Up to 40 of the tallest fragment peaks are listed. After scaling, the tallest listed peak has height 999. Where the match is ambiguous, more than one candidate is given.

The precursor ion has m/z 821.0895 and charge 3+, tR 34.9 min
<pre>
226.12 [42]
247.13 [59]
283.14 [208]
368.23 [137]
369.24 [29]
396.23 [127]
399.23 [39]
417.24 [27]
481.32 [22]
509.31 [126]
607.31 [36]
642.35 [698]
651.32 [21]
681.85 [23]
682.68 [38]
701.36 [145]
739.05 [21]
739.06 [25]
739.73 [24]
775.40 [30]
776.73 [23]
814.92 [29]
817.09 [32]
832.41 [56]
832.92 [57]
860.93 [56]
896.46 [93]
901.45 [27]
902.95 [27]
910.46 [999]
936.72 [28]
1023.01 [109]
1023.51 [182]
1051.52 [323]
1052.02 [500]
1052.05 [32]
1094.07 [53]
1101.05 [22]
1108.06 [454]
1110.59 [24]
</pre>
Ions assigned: y2 (247.13), y4 (417.24), y6 (642.35), b12(2+) (681.85), b15(2+) (832.41), b16(2+) (860.93), b17(2+) (910.46), b19(2+) (1023.01), b20(2+) (1051.52), b21(2+) (1108.06), y4-H2O (399.23), b17-H2O(2+) (901.45), PQGI internal (396.23), PQGIL internal (509.31), b19(2+) M+1 (1023.51), b20(2+) M+1 (1052.02)
Rank 1: SPFNGVRDRAYVSVDGVPQGILD (90%)
Chemical formula: C108H169N31O35; Error: +2.8 ppm; Explained intensity: 76%; Cleavages seen: 7 of 22; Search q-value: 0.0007; Observed mass: 2460.247 Da

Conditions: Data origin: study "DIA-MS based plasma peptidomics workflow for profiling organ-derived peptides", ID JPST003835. In terms of species, the sample is from Mus musculus. Conditions of this sample: material: kidney; extract: endogenous peptide extract. Enzyme: none (no digestion step). Data acquired on timsTOF HT.